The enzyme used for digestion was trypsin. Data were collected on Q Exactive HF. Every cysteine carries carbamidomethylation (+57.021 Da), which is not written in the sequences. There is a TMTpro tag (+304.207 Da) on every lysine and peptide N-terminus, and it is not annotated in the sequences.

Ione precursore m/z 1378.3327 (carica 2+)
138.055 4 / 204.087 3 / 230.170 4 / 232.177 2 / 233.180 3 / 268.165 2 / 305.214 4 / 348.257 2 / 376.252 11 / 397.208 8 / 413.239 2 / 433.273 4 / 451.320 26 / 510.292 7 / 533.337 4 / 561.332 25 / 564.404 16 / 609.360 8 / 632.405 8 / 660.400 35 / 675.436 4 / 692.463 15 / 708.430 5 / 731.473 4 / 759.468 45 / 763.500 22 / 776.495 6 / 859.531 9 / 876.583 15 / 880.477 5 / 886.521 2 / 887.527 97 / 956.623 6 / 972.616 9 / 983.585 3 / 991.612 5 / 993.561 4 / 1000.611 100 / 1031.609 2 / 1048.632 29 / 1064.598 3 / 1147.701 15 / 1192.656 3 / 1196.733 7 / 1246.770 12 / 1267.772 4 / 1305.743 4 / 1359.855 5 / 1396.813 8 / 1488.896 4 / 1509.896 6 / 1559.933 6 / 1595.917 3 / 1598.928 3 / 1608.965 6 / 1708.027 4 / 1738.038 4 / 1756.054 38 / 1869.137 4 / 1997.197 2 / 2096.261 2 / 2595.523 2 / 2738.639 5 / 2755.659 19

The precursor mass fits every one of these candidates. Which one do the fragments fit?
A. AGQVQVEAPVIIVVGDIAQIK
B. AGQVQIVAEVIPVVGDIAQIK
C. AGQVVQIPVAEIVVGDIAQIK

C, namely AGQVVQIPVAEIVVGDIAQIK.

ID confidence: high, 99%
Assigned peaks: 451.320 (y1) | 564.404 (y2) | 692.463 (y3) | 763.500 (y4) | 876.583 (y5) | 991.612 (y6) | 1048.632 (y7) | 1147.701 (y8) | 1246.770 (y9) | 1359.855 (y10) | 1488.896 (y11) | 1559.933 (y12) | 1756.054 (y14) | 1869.137 (y15) | 1997.197 (y16) | 2096.261 (y17) | 376.252 (b1) | 433.273 (b2) | 561.332 (b3) | 660.400 (b4) | 759.468 (b5) | 887.527 (b6) | 1000.611 (b7) | 1196.733 (b9) | 1267.772 (b10) | 1396.813 (b11) | 1509.896 (b12) | 1608.965 (b13) | 1708.027 (b14) | 675.436 (y3-NH3) | 1031.609 (y7-NH3) | 1738.038 (y14-H2O) | 983.585 (b7-NH3) | 348.257 (a1) | 533.337 (a3) | 632.405 (a4) | 731.473 (a5) | 859.531 (a6) | 972.616 (a7) | 2755.659 (precursor) | 268.165 (PVA internal) | 397.208 (PVAE internal) | 413.239 (VAEI internal) | 510.292 (PVAEI internal) | 609.360 (PVAEIV internal) | 305.214 (whole tag)